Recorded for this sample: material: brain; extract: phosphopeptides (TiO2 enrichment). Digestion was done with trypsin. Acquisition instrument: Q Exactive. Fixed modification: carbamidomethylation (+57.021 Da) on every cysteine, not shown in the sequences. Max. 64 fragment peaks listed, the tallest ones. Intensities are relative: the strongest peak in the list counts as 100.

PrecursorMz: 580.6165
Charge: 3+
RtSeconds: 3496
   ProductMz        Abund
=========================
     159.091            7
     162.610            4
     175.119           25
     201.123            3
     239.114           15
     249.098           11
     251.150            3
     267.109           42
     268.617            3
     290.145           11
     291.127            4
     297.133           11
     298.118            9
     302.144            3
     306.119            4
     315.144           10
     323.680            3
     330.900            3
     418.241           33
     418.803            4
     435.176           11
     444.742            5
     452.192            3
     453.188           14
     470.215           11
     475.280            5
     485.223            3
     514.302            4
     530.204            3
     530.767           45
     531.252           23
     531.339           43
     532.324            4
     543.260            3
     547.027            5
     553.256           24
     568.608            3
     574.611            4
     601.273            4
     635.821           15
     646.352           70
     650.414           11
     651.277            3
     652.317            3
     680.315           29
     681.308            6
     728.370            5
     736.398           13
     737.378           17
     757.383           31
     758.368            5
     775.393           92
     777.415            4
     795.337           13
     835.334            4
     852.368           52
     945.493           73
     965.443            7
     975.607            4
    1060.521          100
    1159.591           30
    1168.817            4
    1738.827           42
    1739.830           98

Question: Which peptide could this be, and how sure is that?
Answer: HEWQVN(+0.98)GLEDIKDR
Confidence: 99%

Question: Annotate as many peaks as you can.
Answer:
175.119: y1 +R
290.145: y2 +D
418.241: y3 +K
646.352: y5 +DI
323.680: y5^2+
775.393: y6 +E
444.742: y7^2+ +L
945.493: y8 +G
1060.521: y9 +N(+0.98)
530.767: y9^2+
1159.591: y10 +V
737.378: y12^2+ +WQ
267.109: b2 +HE
453.188: b3 +W
291.127: b4^2+ +Q
680.315: b5 +V
795.337: b6 +N(+0.98)
852.368: b7 +G
965.443: b8 +L
514.302: y4-NH3
757.383: y6-H2O
758.368: y6-NH3
635.821: y11-NH3^2+
728.370: y12-H2O^2+
249.098: b2-H2O
435.176: b3-H2O
835.334: b7-NH3
239.114: a2
652.317: a5
574.611: p-H2O^3+
1739.830: p
315.144: internal WQ
543.260: internal EWQV
159.091: imm(W)